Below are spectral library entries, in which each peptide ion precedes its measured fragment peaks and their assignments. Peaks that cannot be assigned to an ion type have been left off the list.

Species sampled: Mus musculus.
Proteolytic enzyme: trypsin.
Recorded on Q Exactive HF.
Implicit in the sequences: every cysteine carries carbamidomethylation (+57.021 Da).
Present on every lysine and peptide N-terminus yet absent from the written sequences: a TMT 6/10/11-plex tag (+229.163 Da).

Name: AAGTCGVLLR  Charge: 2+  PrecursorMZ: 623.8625
112.0874	5	immonium R-NH3
133.0432	6	immonium C(cam)
158.0927	16	y1-NH3
175.1192	62	y1
230.1705	100	whole tag
271.1770	9	y2-NH3
273.2128	17	a1
288.2029	6	y2
301.2076	18	b1
317.1279	8	int. CGV
344.2507	4	a2
359.2121	4	y6^2
372.2451	10	b2
384.2610	4	y3-NH3
401.2868	2	y3
429.2675	8	b3
502.3193	3	a4
530.3159	10	b4
662.3513	6	a5
690.3461	9	b5
717.4098	2	y6
719.3735	2	a6
747.3678	43	b6
818.4423	21	a7
846.4362	31	b7
875.4769	9	y8
946.5148	12	y9
959.5150	6	b8
Match probability: 99%

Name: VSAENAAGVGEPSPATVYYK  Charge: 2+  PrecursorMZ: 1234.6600
136.0760	3	immonium Y
157.0974	3	int. GV
169.0974	5	int. PA
185.0924	6	int. PS
230.1705	100	whole tag
252.1346	13	int. PAT-H2O
270.1451	8	int. PAT
301.2439	25	a1
329.2389	32	b1
353.1824	7	int. PSPA
369.2140	5	int. PATV
376.2762	43	y1
388.2759	4	a2
398.2612	2	b2-H2O
416.2711	29	b2
454.2305	4	int. PSPAT
459.3131	9	a3
469.2979	3	b3-H2O
487.3086	19	b3
539.3401	41	y2
553.2996	3	int. PSPATV
588.3566	15	a4
616.3514	38	b4
702.4032	59	y3
730.3950	52	b5
844.4750	6	a7
872.4693	32	b7
901.4984	2	a8
902.5198	13	y5
912.4688	4	b8-NH3
929.4910	45	b8
973.5573	2	y6
1000.5646	10	a9
1028.5599	20	b9
1070.6106	26	y7
1085.5815	12	b10
1157.6389	3	y8
1186.6305	7	a11
1197.6025	3	b11-NH3
1214.6241	20	b11
1254.6962	22	y9
1440.7596	7	y11
1596.8510	3	y13
Match probability: 99%

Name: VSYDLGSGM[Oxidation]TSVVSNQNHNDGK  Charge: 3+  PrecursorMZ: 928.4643
110.0717	36	immonium H
187.1078	5	int. SV
230.1703	91	whole tag
243.1086	5	int. NQ
252.1091	10	int. NH
301.2437	23	a1
329.2386	26	b1
366.1296	5	int. SYD
376.2760	18	y1
388.2755	5	a2
400.2169	13	y5^2
416.2705	22	b2
433.2975	91	y2
512.7558	8	y7-NH3^2
548.3248	34	y3
551.3395	11	a3
578.2886	6	y8^2
579.3361	12	b3
613.2940	9	y9-NH3^2
621.8062	6	y9^2
645.3456	9	y4-NH3
662.3698	54	y4
662.8270	5	y10-NH3^2
694.3613	100	b4
799.4270	30	y5
807.4464	38	b5
864.4676	33	b6
896.4448	9	y6-NH3
913.4705	16	y6
923.5068	7	a7
933.4895	6	b7-H2O
951.4995	22	b7
990.5106	9	b8-H2O
1008.5219	33	b8
1024.5035	8	y7-NH3
1041.5261	5	y7
1091.5592	10	b9-CH4SO
1155.5656	10	b9
1192.6035	6	b10-CH4SO
1225.5792	9	y9-NH3
1242.6013	17	y9
1279.6405	7	b11-CH4SO
1341.6729	6	y10
Match probability: 99%